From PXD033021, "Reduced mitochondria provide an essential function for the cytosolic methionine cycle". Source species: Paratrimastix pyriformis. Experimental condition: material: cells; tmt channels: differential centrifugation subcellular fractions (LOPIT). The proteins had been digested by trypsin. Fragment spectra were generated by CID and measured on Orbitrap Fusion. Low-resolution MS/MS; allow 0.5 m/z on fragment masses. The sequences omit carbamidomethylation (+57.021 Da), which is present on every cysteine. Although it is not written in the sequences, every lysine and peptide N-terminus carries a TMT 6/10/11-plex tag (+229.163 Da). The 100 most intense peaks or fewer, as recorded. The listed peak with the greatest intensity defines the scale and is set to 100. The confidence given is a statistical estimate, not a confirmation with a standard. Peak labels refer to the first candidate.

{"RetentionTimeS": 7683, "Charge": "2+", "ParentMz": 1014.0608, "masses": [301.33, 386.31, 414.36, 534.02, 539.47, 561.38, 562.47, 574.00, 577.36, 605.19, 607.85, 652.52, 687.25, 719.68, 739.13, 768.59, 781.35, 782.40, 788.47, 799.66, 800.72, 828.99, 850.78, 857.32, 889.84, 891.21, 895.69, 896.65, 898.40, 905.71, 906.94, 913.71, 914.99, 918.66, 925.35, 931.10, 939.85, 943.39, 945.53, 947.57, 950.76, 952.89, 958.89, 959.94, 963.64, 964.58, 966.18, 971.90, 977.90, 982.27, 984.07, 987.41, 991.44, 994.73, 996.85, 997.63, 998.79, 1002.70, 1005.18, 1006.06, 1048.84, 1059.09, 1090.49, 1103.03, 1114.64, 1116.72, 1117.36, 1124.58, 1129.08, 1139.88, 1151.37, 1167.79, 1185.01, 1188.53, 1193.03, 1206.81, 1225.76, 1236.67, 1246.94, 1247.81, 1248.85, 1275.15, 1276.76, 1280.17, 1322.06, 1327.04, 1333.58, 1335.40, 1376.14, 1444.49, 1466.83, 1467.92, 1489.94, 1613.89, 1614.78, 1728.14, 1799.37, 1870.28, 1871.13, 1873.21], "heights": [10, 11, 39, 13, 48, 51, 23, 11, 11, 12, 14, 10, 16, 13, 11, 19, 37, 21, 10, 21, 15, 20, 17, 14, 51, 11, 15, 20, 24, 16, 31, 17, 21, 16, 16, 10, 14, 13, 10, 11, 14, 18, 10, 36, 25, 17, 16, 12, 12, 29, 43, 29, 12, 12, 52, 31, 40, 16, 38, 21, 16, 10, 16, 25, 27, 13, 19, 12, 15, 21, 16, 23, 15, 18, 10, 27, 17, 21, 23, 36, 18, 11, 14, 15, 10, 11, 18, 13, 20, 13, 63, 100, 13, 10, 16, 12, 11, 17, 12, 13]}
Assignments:
  301.33 b1
  386.31 a2
  414.36 b2
  539.47 y2
  561.38 b3
  562.47 b3 13C
  652.52 y3
  781.35 y4
  782.40 y4 13C
  889.84 b7
  896.65 y5
  1005.18 precursor-H2O 2+
  1225.76 y8
  1466.83 y11
  1613.89 y12
Best hit: AIFPGSSEIDEIYK
Conf.: 99%
Elemental formula: C88[13C]8H149N17[15N]2O28
Theoretical neutral mass: 2026.1029 Da
Explained intensity: 22%
Bond coverage: 9 of 13
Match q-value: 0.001
Protein: Serine/threonine-protein kinase MAK (PAPYR_6432, A0ABQ8UGL0)
Residues: 197-210
Organism: Paratrimastix pyriformis
Precursor neutral mass: 2026.107 Da